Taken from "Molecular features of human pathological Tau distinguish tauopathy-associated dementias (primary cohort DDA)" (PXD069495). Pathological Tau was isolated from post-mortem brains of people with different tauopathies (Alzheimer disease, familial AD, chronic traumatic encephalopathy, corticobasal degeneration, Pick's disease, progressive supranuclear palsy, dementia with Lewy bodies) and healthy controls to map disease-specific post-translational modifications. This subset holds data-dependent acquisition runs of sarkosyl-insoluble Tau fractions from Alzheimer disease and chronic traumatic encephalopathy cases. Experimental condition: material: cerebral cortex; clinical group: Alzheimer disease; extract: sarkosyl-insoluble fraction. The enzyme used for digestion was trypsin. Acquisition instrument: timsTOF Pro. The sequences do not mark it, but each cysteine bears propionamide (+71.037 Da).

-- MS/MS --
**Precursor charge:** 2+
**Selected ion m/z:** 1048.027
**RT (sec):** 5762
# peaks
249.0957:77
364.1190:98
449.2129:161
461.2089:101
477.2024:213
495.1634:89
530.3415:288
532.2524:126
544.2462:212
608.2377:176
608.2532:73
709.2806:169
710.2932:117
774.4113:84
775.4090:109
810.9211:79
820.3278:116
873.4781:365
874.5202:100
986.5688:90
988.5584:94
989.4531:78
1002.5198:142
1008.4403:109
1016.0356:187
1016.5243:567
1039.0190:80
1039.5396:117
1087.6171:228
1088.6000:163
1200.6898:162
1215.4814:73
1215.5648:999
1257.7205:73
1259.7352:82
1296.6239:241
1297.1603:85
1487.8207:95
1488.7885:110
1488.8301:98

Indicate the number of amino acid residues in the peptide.
It contains 18 residues.

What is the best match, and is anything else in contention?
M[Oxidation]TDIMTEGITIVEDINKR
Match probability: 98%

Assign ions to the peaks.
y_4 at 530.3415 | y_6 at 774.4113 | y_7 at 873.4781 | y_8 at 986.5688 | y_9 at 1087.6171 | y_10 at 1200.6898 | y_11 at 1257.7205 | y_13 at 1487.8207 | b_3 at 364.1190 | b_4 at 477.2024 | b_5 at 608.2377 | b_6 at 709.2806 | b_9 at 1008.4403 | b_5-CH4SO at 544.2462 | b_7-H2O at 820.3278 | p-H2O++ at 1039.0190 | internal TDIM at 461.2089 | y_13 isotope at 1488.8301